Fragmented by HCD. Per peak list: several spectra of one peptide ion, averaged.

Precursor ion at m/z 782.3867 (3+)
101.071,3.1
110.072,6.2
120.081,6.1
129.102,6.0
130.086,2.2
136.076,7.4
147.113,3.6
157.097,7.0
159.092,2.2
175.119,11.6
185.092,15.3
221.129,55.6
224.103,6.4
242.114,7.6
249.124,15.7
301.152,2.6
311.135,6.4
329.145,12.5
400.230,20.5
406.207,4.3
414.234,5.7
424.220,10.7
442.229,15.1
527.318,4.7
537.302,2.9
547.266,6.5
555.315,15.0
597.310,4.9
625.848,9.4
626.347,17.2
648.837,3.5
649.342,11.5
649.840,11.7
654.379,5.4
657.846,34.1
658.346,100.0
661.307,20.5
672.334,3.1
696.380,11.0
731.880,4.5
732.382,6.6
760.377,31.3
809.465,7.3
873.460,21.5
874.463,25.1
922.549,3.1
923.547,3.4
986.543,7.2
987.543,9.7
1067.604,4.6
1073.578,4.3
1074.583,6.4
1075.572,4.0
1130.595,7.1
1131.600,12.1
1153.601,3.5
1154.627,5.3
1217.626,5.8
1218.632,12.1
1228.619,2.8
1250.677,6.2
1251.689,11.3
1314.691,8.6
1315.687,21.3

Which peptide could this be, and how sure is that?
1. Q[Gln->pyro-Glu]QHYSRTFPSGSLIVNM[Oxidation]PQR, probability 99%

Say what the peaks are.
175.119 is y1, 400.230 is y3, 547.266 is y4, 661.307 is y5, 760.377 is y6, 873.460 is y7, 986.543 is y8, 1073.578 is y9, 1130.595 is y10, 1217.626 is y11, 1314.691 is y12, 657.846 is y12++, 597.310 is y5-CH4SO, 696.380 is y6-CH4SO, 809.465 is y7-CH4SO, 922.549 is y8-CH4SO, 1250.677 is y12-CH4SO, 625.848 is y12-CH4SO++, 648.837 is y12-H2O++, 224.103 is int. PSG-H2O, 242.114 is int. PSG, 329.145 is int. PSGS, 442.229 is int. PSGSL, 555.315 is int. PSGSLI, 101.071 is imm(Q), 110.072 is imm(H), 120.081 is imm(F), 136.076 is imm(Y), 923.547 is y8-CH4SO isotope

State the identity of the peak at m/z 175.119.
The signal at m/z 175.119 corresponds to y1, namely the last residue (R), charge 1+.

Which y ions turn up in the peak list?
y1, y3, y4, y5, y6, y7, y8, y9, y10, y11 and y12.